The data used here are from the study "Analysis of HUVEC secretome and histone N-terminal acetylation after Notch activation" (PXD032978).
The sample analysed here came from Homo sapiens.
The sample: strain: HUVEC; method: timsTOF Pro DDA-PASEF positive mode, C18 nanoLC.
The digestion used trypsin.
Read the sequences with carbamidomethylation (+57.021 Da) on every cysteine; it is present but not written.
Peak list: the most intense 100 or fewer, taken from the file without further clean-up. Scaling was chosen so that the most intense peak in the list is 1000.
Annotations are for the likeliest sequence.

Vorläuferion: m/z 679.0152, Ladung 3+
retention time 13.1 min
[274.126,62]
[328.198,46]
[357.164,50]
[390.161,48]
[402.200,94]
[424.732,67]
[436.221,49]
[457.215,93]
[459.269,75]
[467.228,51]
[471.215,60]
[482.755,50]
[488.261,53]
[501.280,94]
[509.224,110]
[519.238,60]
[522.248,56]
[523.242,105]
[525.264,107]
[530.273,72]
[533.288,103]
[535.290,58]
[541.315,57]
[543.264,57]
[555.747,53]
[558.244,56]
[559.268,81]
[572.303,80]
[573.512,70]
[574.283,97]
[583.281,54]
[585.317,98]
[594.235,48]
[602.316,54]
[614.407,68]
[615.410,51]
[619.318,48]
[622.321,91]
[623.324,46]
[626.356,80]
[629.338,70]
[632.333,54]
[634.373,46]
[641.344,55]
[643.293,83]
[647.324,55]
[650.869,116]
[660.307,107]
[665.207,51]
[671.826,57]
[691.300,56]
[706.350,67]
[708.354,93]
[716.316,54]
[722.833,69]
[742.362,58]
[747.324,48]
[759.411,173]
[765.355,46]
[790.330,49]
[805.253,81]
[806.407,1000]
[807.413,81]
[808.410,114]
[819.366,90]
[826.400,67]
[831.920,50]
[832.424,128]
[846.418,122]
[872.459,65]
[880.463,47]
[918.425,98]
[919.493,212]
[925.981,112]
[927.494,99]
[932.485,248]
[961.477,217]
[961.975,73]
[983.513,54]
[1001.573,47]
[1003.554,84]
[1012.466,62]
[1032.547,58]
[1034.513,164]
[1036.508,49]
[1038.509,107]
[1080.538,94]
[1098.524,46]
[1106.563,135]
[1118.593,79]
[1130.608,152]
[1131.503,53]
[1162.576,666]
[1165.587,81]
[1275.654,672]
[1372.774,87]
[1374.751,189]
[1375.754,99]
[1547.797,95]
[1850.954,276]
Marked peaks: y4 535.29, y5 622.32, y7 806.41, y8 919.49, y9 1034.51, y11 1162.58, y12 1275.65, y16(2+) 831.92, y19(2+) 961.48, b6 574.28, b8-18 742.36, b11-18 983.51, int(STNS) 390.16, y5 M+1 623.32, y7 M+1 807.41, y19(2+) M+1 961.98
Peptide: LASTNSSVLGADLPSSMKEK (prob. 99%)
Mods: none | Elemental formula: C85H147N23O32S | Precursor error: -3.2 ppm | Explained intensity: 34% | Organism: Homo sapiens | Measured neutral mass: 2034.024 Da | Stretches of unproven order: A2-T4, N5-S6, S7-V8, G10-A11, P14-S15, M17-K20